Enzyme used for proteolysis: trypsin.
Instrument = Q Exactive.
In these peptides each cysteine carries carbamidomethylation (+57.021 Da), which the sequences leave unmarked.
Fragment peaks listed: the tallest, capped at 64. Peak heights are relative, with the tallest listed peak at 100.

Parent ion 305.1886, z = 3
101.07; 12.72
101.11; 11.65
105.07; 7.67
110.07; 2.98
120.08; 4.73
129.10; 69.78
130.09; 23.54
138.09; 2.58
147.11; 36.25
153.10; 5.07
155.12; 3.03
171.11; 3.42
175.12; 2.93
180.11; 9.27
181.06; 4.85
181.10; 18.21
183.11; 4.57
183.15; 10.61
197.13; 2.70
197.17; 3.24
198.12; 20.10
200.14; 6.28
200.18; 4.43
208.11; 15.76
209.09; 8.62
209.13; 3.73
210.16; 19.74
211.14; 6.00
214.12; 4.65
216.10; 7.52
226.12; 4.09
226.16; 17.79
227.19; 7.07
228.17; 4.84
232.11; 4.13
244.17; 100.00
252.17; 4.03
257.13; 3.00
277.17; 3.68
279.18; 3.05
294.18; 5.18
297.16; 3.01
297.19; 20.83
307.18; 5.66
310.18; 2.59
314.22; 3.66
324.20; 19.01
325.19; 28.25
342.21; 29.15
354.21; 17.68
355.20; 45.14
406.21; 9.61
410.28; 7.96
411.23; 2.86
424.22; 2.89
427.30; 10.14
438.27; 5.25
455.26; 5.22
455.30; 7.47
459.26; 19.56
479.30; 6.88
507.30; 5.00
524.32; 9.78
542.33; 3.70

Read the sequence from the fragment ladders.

With m/z 305.1886 and charge 3+, the precursor has a neutral mass of 912.544 Da.

y series, C-terminal end first, starting from the mass of water plus a proton (19.018):
y1 147.11: +128.09 = K
y2 244.17: +97.06 = P
y4 459.26: +215.09 = a gap that fits N + T, or Q + S (order open)
MH+ exceeds the last y ion by 454.29, corresponding to a stretch that the mass alone does not identify

From a start of one proton (1.007), the b ions read from the N-terminal end:
b2 228.17: +227.16 = a gap that fits K + V (order open)
b3 342.21: +114.04 = N
b4 455.30: +113.09 = L/I
b5 542.33: +87.03 = S
From the end of the b ladder to the whole peptide (MH+, less water): 353.21 = a stretch that the mass alone does not identify

From b 542.33, y 244.17 and the neutral mass: 128.06 = Q

Putting the steps together: [gap 227.16]NLSQPK. This is not a full sequence. Any L could be I.

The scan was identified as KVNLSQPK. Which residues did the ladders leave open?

227.16 = KV (calculated 227.163)
Calculated mass 912.539 Da; observed 912.544 Da.

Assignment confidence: secure, 99%
Labelled peaks:
147.11	y(1)+ +K
244.17	y(2)+ +P
459.26	y(4)+ +SQ
228.17	b(2)+ +KV
342.21	b(3)+ +N
455.30	b(4)+ +L
542.33	b(5)+ +S
129.10	y(1)-H2O+
130.09	y(1)-NH3+
226.16	y(2)-H2O+
354.21	y(3)-H2O+
355.20	y(3)-NH3+
210.16	b(2)-H2O+
211.14	b(2)-NH3+
324.20	b(3)-H2O+
325.19	b(3)-NH3+
438.27	b(4)-NH3+
524.32	b(5)-H2O+
101.11	a(1)+
200.18	a(2)+
314.22	a(3)+
427.30	a(4)+
198.12	int. QP-CO
214.12	int. VN
216.10	int. SQ
226.12	int. QP
101.07	imm(Q)